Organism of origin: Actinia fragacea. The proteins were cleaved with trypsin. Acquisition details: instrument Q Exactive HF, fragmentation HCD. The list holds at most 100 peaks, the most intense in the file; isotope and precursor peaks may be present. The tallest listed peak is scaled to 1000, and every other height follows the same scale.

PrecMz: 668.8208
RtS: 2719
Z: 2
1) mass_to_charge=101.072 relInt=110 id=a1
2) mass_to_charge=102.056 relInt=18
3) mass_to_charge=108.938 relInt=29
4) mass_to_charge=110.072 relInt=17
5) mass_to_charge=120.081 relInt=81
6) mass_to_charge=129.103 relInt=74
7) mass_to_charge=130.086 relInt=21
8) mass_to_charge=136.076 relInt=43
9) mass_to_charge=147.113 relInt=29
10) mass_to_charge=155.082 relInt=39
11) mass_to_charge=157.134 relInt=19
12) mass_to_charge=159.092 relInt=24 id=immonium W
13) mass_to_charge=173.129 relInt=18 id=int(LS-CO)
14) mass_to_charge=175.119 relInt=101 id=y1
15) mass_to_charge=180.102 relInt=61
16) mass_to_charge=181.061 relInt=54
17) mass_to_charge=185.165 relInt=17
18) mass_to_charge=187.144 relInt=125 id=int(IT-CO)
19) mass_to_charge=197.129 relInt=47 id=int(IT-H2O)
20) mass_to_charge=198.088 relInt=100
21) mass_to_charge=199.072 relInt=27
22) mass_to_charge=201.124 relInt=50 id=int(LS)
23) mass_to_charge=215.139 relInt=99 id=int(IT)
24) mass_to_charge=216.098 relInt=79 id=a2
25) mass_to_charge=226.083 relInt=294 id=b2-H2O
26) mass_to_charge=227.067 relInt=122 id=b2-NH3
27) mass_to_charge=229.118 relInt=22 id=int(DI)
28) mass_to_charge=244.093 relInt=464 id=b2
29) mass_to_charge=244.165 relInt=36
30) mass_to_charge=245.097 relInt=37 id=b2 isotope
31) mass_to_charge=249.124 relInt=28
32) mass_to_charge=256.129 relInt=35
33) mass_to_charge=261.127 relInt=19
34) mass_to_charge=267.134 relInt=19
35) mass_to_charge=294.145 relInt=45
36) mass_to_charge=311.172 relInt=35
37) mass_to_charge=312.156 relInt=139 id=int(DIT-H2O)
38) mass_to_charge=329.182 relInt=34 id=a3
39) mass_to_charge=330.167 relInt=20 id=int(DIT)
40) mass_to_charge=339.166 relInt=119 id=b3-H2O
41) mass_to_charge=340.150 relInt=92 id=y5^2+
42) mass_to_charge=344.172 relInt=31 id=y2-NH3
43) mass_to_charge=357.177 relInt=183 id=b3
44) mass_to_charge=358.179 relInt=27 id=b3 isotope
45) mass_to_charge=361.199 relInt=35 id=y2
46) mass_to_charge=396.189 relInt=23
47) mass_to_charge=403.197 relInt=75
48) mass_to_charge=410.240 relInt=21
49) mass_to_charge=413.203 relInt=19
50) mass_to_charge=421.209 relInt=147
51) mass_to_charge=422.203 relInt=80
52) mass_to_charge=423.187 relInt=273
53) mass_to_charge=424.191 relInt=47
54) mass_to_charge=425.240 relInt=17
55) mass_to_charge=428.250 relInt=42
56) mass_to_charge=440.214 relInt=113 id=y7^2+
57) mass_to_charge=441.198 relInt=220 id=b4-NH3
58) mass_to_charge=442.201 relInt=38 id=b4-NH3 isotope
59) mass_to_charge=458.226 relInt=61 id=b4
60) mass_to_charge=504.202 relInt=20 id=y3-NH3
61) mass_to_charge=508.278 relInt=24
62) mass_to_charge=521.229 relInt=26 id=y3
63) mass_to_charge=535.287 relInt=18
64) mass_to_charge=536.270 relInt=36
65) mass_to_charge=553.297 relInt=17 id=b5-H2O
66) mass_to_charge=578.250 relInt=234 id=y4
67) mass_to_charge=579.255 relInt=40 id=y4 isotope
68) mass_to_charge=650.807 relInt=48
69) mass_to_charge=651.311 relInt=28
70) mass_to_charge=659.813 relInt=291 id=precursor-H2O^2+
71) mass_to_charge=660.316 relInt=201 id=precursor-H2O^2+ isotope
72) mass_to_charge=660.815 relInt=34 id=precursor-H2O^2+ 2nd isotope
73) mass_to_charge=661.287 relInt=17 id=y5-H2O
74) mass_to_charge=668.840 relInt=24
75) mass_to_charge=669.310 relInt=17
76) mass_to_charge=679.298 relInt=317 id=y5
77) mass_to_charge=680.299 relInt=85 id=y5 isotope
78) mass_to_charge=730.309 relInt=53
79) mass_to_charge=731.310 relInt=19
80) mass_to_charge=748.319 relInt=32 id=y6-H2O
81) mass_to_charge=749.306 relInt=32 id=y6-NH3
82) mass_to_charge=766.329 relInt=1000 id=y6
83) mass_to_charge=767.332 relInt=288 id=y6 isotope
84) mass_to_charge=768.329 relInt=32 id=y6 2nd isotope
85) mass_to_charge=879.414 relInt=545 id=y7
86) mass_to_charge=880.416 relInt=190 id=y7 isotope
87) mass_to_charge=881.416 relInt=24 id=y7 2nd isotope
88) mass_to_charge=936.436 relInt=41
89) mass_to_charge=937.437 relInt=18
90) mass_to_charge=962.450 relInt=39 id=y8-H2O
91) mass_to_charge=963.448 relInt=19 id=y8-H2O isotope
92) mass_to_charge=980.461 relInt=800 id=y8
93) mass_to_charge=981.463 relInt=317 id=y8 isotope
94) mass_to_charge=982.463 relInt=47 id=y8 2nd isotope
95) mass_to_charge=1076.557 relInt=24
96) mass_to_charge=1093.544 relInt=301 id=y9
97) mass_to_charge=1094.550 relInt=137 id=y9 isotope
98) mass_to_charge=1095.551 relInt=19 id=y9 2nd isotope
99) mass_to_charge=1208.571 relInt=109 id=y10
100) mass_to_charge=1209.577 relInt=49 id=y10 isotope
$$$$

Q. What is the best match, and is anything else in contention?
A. QDITLSTGC(cam)WR, 99%

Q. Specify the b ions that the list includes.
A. b2, b3 and b4.

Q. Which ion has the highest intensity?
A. The annotation at m/z 766.329 is y6, which stands for the last 6 residues (STGCWR), charge 1+.

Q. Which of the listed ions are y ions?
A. y1, y2, y3, y4, y5, y6, y7, y8, y9 and y10.